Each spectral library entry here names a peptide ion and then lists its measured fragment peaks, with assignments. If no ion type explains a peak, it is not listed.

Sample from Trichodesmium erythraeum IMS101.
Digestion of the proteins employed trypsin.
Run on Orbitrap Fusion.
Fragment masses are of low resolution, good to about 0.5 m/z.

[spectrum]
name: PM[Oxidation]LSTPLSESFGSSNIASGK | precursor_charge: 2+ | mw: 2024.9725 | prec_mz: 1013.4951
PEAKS
• 245.0   1.00 <b2>
• 291.2   0.23 <y3>
• 358.2   0.92 <b3>
• 362.2   0.62 <y4>
• 528.2   0.25 <b5-H2O>
• 571.2   0.24 <y6-H2O>
• 738.4   0.32 <b7-H2O>
• 763.4   0.27 <y8>
• 820.5   0.33 <y9>
• 967.4   0.26 <y10>
• 1054.4   0.28 <y11>
• 1055.5   0.23 <y11 13C>
• 1183.5   0.35 <y12>
• 1270.5   0.29 <y13>
• 1480.6   0.83 <y15>
• 1481.6   0.54 <y15 13C>
Assignment confidence: 0.99